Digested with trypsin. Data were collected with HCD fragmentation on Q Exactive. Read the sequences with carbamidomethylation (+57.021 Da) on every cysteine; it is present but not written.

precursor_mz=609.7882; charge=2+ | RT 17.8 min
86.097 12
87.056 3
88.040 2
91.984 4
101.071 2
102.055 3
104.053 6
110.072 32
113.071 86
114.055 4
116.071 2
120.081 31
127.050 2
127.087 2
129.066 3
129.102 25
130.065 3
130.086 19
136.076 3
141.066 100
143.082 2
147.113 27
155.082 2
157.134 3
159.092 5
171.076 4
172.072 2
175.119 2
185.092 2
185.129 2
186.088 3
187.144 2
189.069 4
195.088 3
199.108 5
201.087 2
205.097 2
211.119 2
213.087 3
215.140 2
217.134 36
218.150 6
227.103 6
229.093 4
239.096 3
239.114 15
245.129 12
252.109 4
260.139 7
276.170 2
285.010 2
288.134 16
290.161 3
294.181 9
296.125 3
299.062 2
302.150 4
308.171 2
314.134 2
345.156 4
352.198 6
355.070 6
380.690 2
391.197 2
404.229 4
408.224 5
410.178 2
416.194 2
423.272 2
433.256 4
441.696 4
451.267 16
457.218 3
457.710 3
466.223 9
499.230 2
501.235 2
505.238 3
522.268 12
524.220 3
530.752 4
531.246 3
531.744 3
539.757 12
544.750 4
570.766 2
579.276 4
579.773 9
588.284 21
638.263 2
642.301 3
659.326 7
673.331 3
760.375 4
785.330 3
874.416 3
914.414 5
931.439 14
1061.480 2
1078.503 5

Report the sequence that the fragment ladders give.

The precursor is at m/z 609.7882, its charge is 2+, and its neutral mass is 1217.562 Da.

The y ions, taken from the C-terminus, build up from water plus a proton (19.018):
y1 147.113: +128.095 = K
y2 294.181: +147.068 = F
y3 408.224: +114.043 = N
y4 522.268: +114.044 = N
y5 659.326: +137.058 = H
y6 760.375: +101.049 = T
y7 874.416: +114.041 = N
y8 931.439: +57.023 = G
y9 1078.503: +147.064 = F
Spacing between the final y ion and MH+: 140.07 = P with the terminal +43.01

b-ion ladder, read starting at the N-terminus, from a single proton (1.007):
b1 141.066: +140.059 = P with the terminal +43.01
b2 288.134: +147.068 = F
b3 345.156: +57.022 = G

The matching sequence is [+43.0058]-PFGNTHNNFK, which has a calculated mass of 1217.558 Da.

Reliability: fairly confident
Fragment annotation:
mz,ion
141.07,b1
113.07,a1
110.07,imm(H)
120.08,imm(F)
147.11,y1
129.10,y1-18
130.09,y1-17
288.13,b2
239.11,int TH
931.44,y8
539.76,y9^2
522.27,y4
294.18,y2
466.22,y8^2
659.33,y5
260.14,a2
408.22,y3
1078.50,y9
914.41,y8-17
345.16,b3
760.38,y6
229.09,int NN
252.11,int HN
530.75,y9-18^2
87.06,imm(N)
505.24,y4-17
874.42,y7
457.71,y8-17^2
531.74,y9-17^2 iso1
457.22,y8-18^2
531.25,y9-17^2
642.30,y5-17
211.12,int TH-28
276.17,y2-18
172.07,int GN
205.10,int FG
380.69,y6^2
1061.48,y9-17
391.20,y3-17
410.18,int GNTH